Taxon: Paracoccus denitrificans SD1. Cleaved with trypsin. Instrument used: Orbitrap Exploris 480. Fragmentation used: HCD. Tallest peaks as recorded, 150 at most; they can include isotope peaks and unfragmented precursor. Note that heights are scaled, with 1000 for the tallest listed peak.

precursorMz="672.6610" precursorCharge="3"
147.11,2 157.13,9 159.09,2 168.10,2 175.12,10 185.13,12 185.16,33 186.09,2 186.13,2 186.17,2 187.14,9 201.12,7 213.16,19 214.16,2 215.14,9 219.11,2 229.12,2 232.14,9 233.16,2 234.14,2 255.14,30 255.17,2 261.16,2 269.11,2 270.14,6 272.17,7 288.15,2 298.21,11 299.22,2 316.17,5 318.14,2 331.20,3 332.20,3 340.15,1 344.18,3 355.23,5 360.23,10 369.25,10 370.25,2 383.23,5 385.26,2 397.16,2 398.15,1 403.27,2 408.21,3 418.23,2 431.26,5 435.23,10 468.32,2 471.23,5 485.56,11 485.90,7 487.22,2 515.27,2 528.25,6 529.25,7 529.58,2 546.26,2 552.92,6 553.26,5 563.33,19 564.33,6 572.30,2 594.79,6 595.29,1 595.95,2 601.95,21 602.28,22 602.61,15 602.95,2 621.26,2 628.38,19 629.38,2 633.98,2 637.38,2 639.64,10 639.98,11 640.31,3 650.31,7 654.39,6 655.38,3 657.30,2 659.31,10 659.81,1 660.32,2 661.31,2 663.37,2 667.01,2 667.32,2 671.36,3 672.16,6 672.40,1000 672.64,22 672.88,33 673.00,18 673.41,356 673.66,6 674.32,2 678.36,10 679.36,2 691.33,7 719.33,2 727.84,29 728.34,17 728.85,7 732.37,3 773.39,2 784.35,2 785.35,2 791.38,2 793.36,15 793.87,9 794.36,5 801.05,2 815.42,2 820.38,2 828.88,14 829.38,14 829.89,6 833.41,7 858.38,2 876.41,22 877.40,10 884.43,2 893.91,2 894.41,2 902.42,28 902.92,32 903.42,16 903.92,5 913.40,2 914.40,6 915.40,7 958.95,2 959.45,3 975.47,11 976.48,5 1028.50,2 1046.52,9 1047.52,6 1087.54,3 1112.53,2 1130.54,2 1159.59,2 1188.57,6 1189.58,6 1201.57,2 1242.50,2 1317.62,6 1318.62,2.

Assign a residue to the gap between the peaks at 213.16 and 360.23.
Gap of 147.07 observed, consistent with residue mass 147.07 for phenylalanine (F).

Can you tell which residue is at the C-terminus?
Arginine [R].

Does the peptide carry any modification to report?
Modifications to report: none.

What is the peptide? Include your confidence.
VLFAMHETGNTHDKPYR
Conf.: secure

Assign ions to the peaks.
175.12 → y1
185.16 → a2
186.17 → a2 M+1
213.16 → b2
214.16 → b2 M+1
219.11 → int(FA)
233.16 → int(LF-CO)
261.16 → int(LF)
269.11 → int(MH)
332.20 → int(LFA)
340.15 → int(AMH)
360.23 → b3
398.15 → int(MHE)
403.27 → a4
408.21 → y6(2+)
431.26 → b4
435.23 → y3
552.92 → y14(3+)
553.26 → y14(3+) M+1
563.33 → y4
564.33 → y4 M+1
594.79 → y10(2+)
595.29 → y10(2+) M+1
601.95 → y15(3+)
602.28 → y15(3+) M+1
602.61 → y15(3+) M+2
602.95 → y15(3+) M+3
639.64 → y16(3+)
639.98 → y16(3+) M+1
640.31 → y16(3+) M+2
650.31 → y11-H2O(2+)
659.31 → y11(2+)
661.31 → b12-NH3(2+)
678.36 → y5
679.36 → y5 M+1
719.33 → y12-NH3(2+)
727.84 → y12(2+)
728.34 → y12(2+) M+1
728.85 → y12(2+) M+2
784.35 → y13-H2O(2+)
791.38 → b14(2+)
793.36 → y13(2+)
793.87 → y13(2+) M+1
794.36 → y13(2+) M+2
815.42 → y6
828.88 → y14(2+)
829.38 → y14(2+) M+1
829.89 → y14(2+) M+2
893.91 → y15-NH3(2+)
894.41 → y15-NH3(2+) M+1
902.42 → y15(2+)
902.92 → y15(2+) M+1
903.42 → y15(2+) M+2
903.92 → y15(2+) M+3
958.95 → y16(2+)
959.45 → y16(2+) M+1
1087.54 → y9
1188.57 → y10
1189.58 → y10 M+1
1201.57 → b11
1317.62 → y11
1318.62 → y11 M+1
Further peaks fit a co-eluting peptide: ALLAVGQGSESPSK/2 at m/z 672.36, with y1 147.11, b2 185.13, y2 234.14, b3 298.21, y3 331.20, b4 369.25, y4 418.23, b5 468.32, y7 691.33, y9 876.41, y10 975.47, y12 1159.59